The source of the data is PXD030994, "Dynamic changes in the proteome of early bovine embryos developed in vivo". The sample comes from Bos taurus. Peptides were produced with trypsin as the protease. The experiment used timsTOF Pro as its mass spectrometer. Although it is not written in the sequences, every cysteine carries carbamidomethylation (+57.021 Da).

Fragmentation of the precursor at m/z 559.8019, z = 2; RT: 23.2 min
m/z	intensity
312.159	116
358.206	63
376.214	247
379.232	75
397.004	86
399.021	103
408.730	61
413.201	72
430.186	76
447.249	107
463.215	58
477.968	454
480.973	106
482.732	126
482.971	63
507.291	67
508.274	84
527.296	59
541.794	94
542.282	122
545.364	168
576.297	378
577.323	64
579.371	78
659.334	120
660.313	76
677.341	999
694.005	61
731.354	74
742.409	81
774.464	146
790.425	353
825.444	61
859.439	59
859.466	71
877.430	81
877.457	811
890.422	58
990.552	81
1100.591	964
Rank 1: QLSLTEAQTK
Confidence: 99%
Modifications: none | Elemental formula: C47H83N13O18 | Intensity explained: 49% | From protein: Ribosome binding protein 1 (RRBP1, F1MDC1) | Position in protein: 1204-1213 | Protein's organism: Bos taurus | Precursor neutral mass: 1117.589 Da
Fragment annotation: b3-17 312.159, y3-18 358.206, y3 376.214, y4 447.249, y5 576.297, y6-18 659.334, y6-17 660.313, y6 677.341, y7 790.425, y8-18 859.439, y8 877.457, y9 990.552